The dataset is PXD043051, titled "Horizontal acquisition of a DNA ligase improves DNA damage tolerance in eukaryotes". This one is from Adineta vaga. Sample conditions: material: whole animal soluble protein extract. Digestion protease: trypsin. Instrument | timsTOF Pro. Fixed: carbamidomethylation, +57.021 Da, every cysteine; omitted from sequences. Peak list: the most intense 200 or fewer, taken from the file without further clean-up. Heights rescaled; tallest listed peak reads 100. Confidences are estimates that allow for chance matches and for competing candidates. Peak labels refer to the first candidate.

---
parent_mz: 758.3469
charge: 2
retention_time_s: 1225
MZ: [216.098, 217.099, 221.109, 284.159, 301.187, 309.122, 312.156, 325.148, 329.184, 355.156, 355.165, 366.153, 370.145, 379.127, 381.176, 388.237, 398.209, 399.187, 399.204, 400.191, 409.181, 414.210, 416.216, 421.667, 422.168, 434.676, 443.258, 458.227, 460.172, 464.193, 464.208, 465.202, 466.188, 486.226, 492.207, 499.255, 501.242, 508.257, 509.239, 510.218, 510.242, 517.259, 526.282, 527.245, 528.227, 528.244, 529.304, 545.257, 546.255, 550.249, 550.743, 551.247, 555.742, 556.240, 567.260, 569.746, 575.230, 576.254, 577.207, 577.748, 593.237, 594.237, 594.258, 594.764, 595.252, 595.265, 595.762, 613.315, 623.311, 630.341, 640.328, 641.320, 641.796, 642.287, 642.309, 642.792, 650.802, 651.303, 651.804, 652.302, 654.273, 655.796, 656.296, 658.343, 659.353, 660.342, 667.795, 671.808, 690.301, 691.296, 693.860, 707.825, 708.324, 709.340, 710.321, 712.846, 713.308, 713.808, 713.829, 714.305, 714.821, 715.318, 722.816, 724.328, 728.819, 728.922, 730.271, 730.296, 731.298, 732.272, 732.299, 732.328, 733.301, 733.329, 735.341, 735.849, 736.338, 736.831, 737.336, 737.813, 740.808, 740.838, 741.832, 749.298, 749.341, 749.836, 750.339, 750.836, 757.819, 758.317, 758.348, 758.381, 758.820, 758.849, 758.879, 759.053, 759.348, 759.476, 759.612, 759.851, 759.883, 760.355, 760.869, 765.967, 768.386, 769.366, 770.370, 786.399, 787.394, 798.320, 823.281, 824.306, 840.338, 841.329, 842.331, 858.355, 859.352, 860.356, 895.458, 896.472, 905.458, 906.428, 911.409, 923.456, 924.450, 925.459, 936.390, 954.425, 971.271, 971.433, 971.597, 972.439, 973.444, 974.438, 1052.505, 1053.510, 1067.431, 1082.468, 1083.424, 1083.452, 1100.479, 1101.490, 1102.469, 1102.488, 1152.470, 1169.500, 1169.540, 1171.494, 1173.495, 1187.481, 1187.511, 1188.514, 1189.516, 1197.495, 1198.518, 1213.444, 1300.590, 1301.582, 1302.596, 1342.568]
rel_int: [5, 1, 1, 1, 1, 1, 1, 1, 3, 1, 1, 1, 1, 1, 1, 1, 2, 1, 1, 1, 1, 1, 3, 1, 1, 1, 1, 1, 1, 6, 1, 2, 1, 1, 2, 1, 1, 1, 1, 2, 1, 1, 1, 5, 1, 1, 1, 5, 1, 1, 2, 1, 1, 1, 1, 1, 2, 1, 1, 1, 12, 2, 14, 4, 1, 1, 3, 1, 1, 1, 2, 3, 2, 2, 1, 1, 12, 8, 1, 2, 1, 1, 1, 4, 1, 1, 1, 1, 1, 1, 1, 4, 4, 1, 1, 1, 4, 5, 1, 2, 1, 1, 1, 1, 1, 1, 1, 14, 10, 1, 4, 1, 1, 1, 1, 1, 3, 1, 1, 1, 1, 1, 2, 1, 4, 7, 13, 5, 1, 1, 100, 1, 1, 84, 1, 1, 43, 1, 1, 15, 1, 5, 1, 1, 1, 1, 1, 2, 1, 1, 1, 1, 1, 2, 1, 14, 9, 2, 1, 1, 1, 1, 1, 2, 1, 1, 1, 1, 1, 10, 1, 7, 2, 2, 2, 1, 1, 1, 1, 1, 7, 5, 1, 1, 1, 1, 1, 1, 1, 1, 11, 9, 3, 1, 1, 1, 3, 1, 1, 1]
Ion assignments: b2 216.098, b2 iso1 217.099, a3 301.187, b3-NH3 312.156, b3 329.184, b4-H2O 398.209, b4-NH3 399.187, b4-NH3 iso1 400.191, b4 416.216, int. SELQ 458.227, y3 464.193, y7 2+ 486.226, a5 517.259, b5-H2O 527.245, b5-NH3 528.227, b5-H2O iso1 528.244, b5 545.257, y8 2+ 550.743, y8 2+ iso1 551.247, y4-H2O 575.230, y4 593.237, y4 iso1 594.237, y9 2+ 594.258, y9 2+ iso1 594.764, y9 2+ iso2 595.265, b6-H2O 640.328, b6-NH3 641.320, y10-H2O 2+ 641.796, y10-NH3 2+ 642.287, y10-NH3 2+ iso1 642.792, y10 2+ 650.802, y10 2+ iso1 651.303, y10 2+ iso2 651.804, y10 2+ iso3 652.302, b6 658.343, b6 iso1 659.353, y11 2+ 707.825, y11 2+ iso1 708.324, y5 730.296, y5 iso1 731.298, y5 iso2 732.299, y5 iso3 733.301, p-H2O 2+ 749.341, p-NH3 2+ 749.836, p-NH3 2+ iso1 750.339, p-NH3 2+ iso2 750.836, p 2+ 758.348, p 2+ iso1 758.849, p 2+ iso2 759.348, p 2+ iso3 759.851, b7-H2O 768.386, b7-NH3 769.366, b7-NH3 iso1 770.370, b7 786.399, y6-H2O 840.338, y6-NH3 841.329, y6-NH3 iso1 842.331, y6 858.355, y6 iso1 859.352, y6 iso2 860.356, b8-H2O 905.458, b8-NH3 906.428, b8 923.456, y7-NH3 954.425, y7 971.433, y7 iso1 972.439, y7 iso2 973.444, b9 1052.505, b9 iso1 1053.510, y8-H2O 1082.468, y8-NH3 1083.452, y8 1100.479, y8 iso1 1101.490, y8 iso2 1102.488, y9-H2O 1169.500, y9 1187.511, y9 iso1 1188.514, y9 iso2 1189.516, y10 1300.590, y10 iso1 1301.582
Peptide candidates:
1. TNISELQHECER (confidence 99%)
Mods: only the fixed ones
Monoisotopic mass: 1514.6784 Da
Precursor error: +0.6 ppm
Explained intensity: 84%
Bond coverage: 9 of 11
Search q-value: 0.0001